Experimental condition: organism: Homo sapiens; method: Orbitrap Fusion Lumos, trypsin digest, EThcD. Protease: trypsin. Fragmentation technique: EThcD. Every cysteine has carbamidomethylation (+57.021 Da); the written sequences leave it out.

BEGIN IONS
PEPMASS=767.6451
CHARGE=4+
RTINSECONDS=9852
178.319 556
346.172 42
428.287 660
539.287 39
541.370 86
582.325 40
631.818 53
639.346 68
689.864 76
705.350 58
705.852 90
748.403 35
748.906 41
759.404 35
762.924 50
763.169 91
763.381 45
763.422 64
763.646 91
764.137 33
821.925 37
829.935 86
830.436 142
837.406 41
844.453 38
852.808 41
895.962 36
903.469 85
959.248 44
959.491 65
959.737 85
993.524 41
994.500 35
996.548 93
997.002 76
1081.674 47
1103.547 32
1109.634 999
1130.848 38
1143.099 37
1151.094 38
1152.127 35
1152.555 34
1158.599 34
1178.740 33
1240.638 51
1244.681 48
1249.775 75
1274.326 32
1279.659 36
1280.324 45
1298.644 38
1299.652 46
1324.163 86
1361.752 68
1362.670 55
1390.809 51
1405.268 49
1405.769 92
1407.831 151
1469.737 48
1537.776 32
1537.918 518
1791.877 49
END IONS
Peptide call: ALGYTTEQVLDAFYTTNVFSLKDETLK (prob. 0.90)
Monoisotopic mass: 3066.5437 Da | Share of listed intensity explained: 17% | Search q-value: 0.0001
Interpreted peaks:
- 582.325: z10^2
- 639.346: z11^2
- 689.864: z12^2
- 748.403: y13^2
- 748.906: y13^2 isotope
- 763.381: precursor-NH3^4
- 821.925: z14^2
- 829.935: y14^2
- 830.436: y14^2 isotope
- 903.469: y15^2
- 1158.599: z20^2
- 1240.638: c22^2
- 1279.659: c12
- 1324.163: z23^2
- 1362.670: c24^2
- 1469.737: c26^2
- 1791.877: c16